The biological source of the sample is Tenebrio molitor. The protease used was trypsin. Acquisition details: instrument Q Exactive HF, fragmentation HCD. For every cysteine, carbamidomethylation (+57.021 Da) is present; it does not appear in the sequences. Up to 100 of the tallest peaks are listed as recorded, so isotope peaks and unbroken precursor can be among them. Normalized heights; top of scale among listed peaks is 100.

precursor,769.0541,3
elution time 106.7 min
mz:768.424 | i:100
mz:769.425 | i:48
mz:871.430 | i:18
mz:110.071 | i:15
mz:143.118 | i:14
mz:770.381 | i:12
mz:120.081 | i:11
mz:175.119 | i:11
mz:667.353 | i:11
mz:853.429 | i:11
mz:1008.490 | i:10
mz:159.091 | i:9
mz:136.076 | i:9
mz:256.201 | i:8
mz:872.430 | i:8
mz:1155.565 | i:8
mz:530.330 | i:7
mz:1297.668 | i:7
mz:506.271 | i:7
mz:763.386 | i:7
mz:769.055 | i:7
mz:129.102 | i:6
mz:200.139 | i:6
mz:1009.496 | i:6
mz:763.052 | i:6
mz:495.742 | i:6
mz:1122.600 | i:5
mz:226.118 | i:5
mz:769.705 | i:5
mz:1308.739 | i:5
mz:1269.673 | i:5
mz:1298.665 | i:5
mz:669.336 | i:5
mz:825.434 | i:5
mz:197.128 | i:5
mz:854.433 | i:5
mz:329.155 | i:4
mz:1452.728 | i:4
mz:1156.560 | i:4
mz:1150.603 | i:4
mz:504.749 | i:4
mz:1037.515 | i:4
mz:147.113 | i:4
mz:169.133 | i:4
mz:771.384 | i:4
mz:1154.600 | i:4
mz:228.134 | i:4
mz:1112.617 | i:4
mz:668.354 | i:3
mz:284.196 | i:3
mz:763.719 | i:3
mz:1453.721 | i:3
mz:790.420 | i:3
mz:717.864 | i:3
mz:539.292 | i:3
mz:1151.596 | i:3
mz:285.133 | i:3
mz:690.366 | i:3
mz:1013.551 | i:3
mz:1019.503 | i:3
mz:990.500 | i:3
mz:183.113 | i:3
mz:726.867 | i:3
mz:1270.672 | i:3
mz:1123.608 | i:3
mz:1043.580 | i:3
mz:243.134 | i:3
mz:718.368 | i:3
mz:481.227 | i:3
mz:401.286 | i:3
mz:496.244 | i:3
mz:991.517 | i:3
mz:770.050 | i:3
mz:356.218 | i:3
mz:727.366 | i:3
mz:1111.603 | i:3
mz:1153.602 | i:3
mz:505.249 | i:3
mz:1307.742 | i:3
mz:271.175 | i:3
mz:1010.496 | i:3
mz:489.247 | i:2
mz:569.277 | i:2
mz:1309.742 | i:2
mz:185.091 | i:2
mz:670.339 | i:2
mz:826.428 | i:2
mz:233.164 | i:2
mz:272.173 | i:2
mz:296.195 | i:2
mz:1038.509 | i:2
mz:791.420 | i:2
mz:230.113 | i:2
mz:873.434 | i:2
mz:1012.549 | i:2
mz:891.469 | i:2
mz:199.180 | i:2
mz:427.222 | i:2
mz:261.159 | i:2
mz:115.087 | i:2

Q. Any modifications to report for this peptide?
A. No, nothing to report.

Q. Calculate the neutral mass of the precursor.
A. First m/z − 1.00728, then × 3: 2304.140 Da.

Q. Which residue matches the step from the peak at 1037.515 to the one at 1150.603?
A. Here the gap is 113.088, a match for leucine or isoleucine (L/I) with its residue mass of 113.084.

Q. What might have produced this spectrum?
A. GRDPIQWPSIFHTTYPFSR
Certainty: 99%

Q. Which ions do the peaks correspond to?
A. y1 (175.119); y4 (506.271); y5 (669.336); y7 (871.430); y8 (1008.490); y8++ (504.749); y9 (1155.565); y12 (1452.728); y12++ (726.867); b3 (329.155); b5 (539.292); b6 (667.353); b7 (853.429); b7++ (427.222); b9 (1037.515); b10 (1150.603); b11 (1297.668); b12++ (717.864); y4-NH3 (489.247); y8-H2O++ (495.742); y9-H2O++ (569.277); b9-H2O (1019.503); a7 (825.434); a10 (1122.600); a11 (1269.673); precursor-H2O+++ (763.052); precursor+++ (769.055); PS internal (185.091); IF-CO internal (233.164); IF internal (261.159); FH internal (285.133); immonium H (110.071); immonium F (120.081); immonium Y (136.076); immonium W (159.091); y8-H2O++ isotope (496.244); y8++ isotope (505.249); b6 isotope (668.354); y5 isotope (670.339); b12++ isotope (718.368); y12++ isotope (727.366); precursor-H2O+++ isotope (763.386); precursor-H2O+++ 2nd isotope (763.719); b7 isotope (854.433); y7 isotope (872.430); y7 2nd isotope (873.434); y8 isotope (1009.496); y8 2nd isotope (1010.496); a10 isotope (1123.608); y9 isotope (1156.560); a11 isotope (1270.672); b11 isotope (1298.665); y12 isotope (1453.721)

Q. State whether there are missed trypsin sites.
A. 1 left uncut: after R2.